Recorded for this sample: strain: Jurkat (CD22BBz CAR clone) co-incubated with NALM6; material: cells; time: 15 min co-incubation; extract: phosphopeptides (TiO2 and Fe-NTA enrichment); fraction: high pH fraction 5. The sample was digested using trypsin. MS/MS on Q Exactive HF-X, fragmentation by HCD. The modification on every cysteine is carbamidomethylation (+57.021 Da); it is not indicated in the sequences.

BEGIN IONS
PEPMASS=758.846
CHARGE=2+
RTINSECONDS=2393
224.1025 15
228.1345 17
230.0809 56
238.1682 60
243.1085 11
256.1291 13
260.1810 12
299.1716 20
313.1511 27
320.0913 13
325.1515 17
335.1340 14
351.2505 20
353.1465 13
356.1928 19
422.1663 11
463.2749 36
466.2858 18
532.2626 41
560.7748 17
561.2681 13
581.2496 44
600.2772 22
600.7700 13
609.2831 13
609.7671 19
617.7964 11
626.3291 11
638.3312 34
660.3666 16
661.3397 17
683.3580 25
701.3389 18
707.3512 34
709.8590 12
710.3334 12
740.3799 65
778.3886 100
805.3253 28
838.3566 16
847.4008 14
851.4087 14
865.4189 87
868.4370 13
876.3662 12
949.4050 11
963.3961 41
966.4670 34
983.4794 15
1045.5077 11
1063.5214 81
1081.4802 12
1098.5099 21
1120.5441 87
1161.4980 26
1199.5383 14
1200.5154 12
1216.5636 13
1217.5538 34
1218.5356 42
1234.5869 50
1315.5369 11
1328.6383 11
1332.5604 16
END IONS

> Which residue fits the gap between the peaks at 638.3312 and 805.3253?
The difference is 166.9941, which corresponds to serine (S) with phosphorylation, residue mass 166.9984.

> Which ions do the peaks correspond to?
  238.1682 y2 +SK[Label:2H(4)]
  351.2505 y3 +I
  466.2858 y4 +D
  638.3312 y6 +GD
  805.3253 y7 +S[Phospho]
  876.3662 y8 +A
  963.3961 y9 +S
  1161.4980 y11 +PT
  581.2496 y11 2+
  1218.5356 y12 +G
  609.7671 y12 2+
  1332.5604 y13 +N
  299.1716 b3 +AIN
  356.1928 b4 +G
  707.3512 y7-H3PO4
  778.3886 y8-H3PO4
  865.4189 y9-H3PO4
  966.4670 y10-H3PO4
  1063.5214 y11-H3PO4
  532.2626 y11-H3PO4 2+
  1120.5441 y12-H3PO4
  1200.5154 y12-H2O
  560.7748 y12-H3PO4 2+
  1234.5869 y13-H3PO4
  1315.5369 y13-NH3
  617.7964 y13-H3PO4 2+
  709.8590 precursor-H3PO4 2+
  228.1345 internal IN
  256.1291 internal GPT

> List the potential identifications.
AINGPTSAS[Phospho]GDDISK[Label:2H(4)]
Probability correct: 99%

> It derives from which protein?
RNA-binding protein FXR1 (FXR1, P51114), residues 579 to 593.

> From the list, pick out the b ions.
b3 and b4.

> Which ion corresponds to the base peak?
Peak at m/z 778.3886, assigned y8-H3PO4: the last 8 residues (ASGDDISK), charge 1+ after loss of phosphoric acid.

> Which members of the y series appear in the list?
y2, y3, y4, y6, y7, y8, y9, y11, y12 and y13.